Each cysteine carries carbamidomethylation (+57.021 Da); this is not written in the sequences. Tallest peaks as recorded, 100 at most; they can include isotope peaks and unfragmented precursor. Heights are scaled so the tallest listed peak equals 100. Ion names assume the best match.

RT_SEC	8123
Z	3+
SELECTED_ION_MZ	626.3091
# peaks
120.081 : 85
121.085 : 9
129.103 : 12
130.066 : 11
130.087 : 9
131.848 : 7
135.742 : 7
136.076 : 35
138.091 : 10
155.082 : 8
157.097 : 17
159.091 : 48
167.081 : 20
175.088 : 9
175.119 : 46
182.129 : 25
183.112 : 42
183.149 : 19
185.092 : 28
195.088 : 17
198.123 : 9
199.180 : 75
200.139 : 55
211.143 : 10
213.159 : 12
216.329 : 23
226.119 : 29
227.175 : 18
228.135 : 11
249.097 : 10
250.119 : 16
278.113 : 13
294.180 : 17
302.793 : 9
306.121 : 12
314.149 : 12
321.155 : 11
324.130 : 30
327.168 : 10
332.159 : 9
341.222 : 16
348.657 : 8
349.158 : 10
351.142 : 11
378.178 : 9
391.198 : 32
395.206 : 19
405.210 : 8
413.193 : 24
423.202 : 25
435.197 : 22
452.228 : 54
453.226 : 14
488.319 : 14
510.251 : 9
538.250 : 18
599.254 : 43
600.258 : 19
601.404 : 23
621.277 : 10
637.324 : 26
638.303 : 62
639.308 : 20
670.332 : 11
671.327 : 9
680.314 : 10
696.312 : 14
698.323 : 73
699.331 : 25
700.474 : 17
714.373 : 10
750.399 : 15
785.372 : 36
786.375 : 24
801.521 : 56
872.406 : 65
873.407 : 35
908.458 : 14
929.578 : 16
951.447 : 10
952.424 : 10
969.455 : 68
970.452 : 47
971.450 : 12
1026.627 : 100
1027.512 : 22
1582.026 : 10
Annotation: 175.119 y1 +R, 395.206 y3 +GY, 452.228 y4 +G, 638.303 y5 +W, 785.372 y6 +F, 872.406 y7 +S, 969.455 y8 +P, 413.193 b3 +FQH, 599.254 b5 +GE, 698.323 b6 +V, 908.458 b8 +PL, 321.155 y2-NH3, 378.178 y3-NH3, 435.197 y4-NH3, 621.277 y5-NH3, 951.447 y8-H2O, 952.424 y8-NH3, 680.314 b6-H2O, 670.332 a6, 157.097 int PS-CO, 167.081 int PS-H2O, 183.149 int PL-CO, 185.092 int PS, 195.088 int HG, 211.143 int PL, 278.113 int GGY, 306.121 int HGE-H2O, 314.149 int PSF-H2O, 324.130 int HGE, 332.159 int PSF, 120.081 imm F, 136.076 imm Y, 159.091 imm W, 121.085 imm F isotope, 600.258 b5 isotope, 639.308 y5 isotope, 699.331 b6 isotope, 786.375 y6 isotope, 873.407 y7 isotope, 970.452 y8 isotope, 971.450 y8 2nd isotope
Possible identities:
1) FQHGEVPLPSFWGGYR - 99%
Intensity explained: 56%
From protein: Pyridoxine/pyridoxamine 5'-phosphate oxidase (pdxH, B4EWL7)
Residues: 166-181
Precursor neutral mass: 1875.905 Da

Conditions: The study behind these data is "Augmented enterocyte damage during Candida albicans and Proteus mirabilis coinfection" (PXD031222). Organisms in this study: Candida albicans and Proteus mirabilis HI4320. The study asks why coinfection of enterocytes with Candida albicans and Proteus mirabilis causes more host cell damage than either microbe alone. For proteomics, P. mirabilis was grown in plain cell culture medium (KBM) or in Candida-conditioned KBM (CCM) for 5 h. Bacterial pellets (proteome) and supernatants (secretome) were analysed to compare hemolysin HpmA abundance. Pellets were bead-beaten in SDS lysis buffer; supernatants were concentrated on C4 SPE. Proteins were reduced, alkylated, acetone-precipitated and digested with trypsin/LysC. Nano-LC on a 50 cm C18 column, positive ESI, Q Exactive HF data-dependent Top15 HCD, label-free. The sample: strain: HI4320; medium: KBM cell culture medium; treatment: none (unconditioned medium); time: 5 h. Enzyme used for proteolysis: trypsin. For these measurements the instrument was Q Exactive HF.